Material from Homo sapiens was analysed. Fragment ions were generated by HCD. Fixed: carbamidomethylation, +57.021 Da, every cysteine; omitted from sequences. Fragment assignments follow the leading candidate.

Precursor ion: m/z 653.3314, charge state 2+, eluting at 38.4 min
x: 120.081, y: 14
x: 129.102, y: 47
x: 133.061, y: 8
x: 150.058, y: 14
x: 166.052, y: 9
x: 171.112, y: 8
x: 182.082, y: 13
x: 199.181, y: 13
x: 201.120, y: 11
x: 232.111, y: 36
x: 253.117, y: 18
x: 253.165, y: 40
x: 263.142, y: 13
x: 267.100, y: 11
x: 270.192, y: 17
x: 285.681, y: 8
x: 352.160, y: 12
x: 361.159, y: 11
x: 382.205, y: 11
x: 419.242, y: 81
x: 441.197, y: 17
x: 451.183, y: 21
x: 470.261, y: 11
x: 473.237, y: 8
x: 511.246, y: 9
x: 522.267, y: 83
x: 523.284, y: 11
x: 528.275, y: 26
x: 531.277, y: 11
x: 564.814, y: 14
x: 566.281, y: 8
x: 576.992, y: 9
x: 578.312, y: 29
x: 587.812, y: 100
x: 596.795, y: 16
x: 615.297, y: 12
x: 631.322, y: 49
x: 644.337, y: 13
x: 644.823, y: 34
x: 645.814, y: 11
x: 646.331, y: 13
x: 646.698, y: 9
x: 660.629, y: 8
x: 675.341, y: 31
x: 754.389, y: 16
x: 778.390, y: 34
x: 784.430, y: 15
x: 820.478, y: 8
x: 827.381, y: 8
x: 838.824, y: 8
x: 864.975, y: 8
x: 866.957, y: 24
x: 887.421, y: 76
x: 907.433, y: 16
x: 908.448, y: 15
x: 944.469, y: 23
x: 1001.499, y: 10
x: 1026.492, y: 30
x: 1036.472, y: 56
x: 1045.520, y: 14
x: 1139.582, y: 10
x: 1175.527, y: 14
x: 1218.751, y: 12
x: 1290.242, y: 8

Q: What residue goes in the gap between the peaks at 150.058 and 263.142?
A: The gap amounts to 113.084; the matching residue is leucine or isoleucine (L/I) at residue mass 113.084.

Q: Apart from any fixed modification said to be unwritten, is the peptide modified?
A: None.

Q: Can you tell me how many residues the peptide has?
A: 10 amino acid residues.

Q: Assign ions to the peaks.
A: [(522.267, "b8(2+)"), (419.242, "y3"), (887.421, "b7"), (1036.472, "y8"), (631.322, "y5"), (253.165, "b2-NH3"), (644.823, "p-NH3(2+)"), (778.390, "y6"), (675.341, "b5"), (1026.492, "b8-NH3"), (528.275, "b4"), (270.192, "b2"), (907.433, "y7"), (754.389, "b6-H2O"), (596.795, "y9(2+)"), (150.058, "y1"), (120.081, "imm F"), (263.142, "y2"), (382.205, "b3-NH3"), (1139.582, "b9-NH3"), (511.246, "b4-NH3")]

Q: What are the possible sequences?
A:
1) IREEFPDRIM (firm, 99%)